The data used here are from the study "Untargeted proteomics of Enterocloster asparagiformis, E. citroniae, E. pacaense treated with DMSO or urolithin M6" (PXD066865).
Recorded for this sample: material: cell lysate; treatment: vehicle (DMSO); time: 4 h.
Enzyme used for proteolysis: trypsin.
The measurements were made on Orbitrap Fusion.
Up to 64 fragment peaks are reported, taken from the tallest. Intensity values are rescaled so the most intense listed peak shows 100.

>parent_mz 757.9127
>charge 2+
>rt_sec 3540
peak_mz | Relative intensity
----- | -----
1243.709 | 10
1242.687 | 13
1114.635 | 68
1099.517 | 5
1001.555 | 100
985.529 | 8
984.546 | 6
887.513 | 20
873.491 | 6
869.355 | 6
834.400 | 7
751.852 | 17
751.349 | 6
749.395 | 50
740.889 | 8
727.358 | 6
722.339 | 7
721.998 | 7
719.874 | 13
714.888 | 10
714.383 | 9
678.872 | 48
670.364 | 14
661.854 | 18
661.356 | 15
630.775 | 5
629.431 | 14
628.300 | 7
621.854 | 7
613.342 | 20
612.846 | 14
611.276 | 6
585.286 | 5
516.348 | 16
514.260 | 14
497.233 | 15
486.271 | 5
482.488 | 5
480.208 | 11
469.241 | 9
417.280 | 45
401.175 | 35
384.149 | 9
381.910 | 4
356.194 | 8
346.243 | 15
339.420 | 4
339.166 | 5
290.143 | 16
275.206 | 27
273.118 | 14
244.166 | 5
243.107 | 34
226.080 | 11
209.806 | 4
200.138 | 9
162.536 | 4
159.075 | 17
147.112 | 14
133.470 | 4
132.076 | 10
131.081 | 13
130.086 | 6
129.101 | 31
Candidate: SANQLNEELVAAKK, 99%
PTMs: none | Formula: C64H111N19O23 | Calculated mass: 1513.8100 Da | Backbone bonds with an ion: 11 of 13 | Species: Enterocloster hominis | Measured neutral mass: 1513.811 Da
Peaks accounted for: 129.101 -> y1-H2O, 130.086 -> y1-NH3, 131.081 -> a2, 147.112 -> y1, 159.075 -> b2, 200.138 -> int AK, 243.107 -> int NQ, 273.118 -> b3, 275.206 -> y2, 346.243 -> y3, 384.149 -> b4-NH3, 401.175 -> b4, 417.280 -> y4, 497.233 -> b5-NH3, 514.260 -> b5, 516.348 -> y5, 611.276 -> b6-NH3, 612.846 -> y11-H2O^2+, 613.342 -> y11-NH3^2+, 621.854 -> y11^2+, 628.300 -> b6, 629.431 -> y6, 670.364 -> y12-NH3^2+, 678.872 -> y12^2+, 749.395 -> precursor-NH3^2+, 869.355 -> b8-NH3, 887.513 -> y8, 1001.555 -> y9, 1114.635 -> y10, 1242.687 -> y11